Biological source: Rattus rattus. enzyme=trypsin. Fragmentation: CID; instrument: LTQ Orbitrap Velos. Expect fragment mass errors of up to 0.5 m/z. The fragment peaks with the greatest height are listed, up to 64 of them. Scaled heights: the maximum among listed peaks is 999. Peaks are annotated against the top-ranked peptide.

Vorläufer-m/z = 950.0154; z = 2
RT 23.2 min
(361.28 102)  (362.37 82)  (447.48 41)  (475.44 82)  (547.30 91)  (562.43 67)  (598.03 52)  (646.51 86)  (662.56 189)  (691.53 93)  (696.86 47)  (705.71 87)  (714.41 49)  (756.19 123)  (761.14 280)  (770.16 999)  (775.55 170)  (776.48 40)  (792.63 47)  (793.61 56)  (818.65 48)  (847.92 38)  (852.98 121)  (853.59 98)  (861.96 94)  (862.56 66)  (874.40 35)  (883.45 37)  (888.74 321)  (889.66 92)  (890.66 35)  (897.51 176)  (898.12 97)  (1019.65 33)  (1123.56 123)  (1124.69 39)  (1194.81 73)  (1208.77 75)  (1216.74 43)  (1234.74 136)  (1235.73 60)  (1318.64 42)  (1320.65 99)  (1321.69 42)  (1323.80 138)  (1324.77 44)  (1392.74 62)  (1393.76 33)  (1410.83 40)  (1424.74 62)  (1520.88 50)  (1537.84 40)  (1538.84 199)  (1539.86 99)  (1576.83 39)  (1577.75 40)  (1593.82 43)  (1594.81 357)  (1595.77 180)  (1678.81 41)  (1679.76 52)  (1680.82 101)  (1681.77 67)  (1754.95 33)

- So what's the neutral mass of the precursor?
  Subtract 1.00728 from the m/z and multiply the result by 2: 1898.016 Da.

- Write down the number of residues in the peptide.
  13 residues in total.

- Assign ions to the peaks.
  y4 361.28, y9 1208.77, y11 1424.74, y12 1537.84, b2 475.44, b3 562.43, b4 691.53, b5 1123.56, b6 1194.81, b7 1323.80, b7++ 662.56, b8 1410.83, b9 1538.84, b11++ 861.96, b12++ 897.51, y10-NH3 1320.65, b8-H2O 1392.74, b12-H2O++ 888.74, a2 447.48, b5 iso1 1124.69, y10-NH3 iso1 1321.69, b7 iso1 1324.77, b9 iso1 1539.86

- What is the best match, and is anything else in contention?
  (+304.21)-GLSEK(+304.21)AESQPSAS, 0.99

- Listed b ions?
  b2, b3, b4, b5, b6, b7, b8, b9, b11 and b12.

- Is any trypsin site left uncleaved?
  It contains 1, located after K5.

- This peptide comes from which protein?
  OCIA domain-containing protein 1 (Ociad2, A0ABK0L9E1, Rattus norvegicus), residues 271 to 283.

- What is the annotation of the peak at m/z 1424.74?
  That peak, m/z 1424.74, is y11: the last 11 residues (SEKAESQPSAS), charge 1+.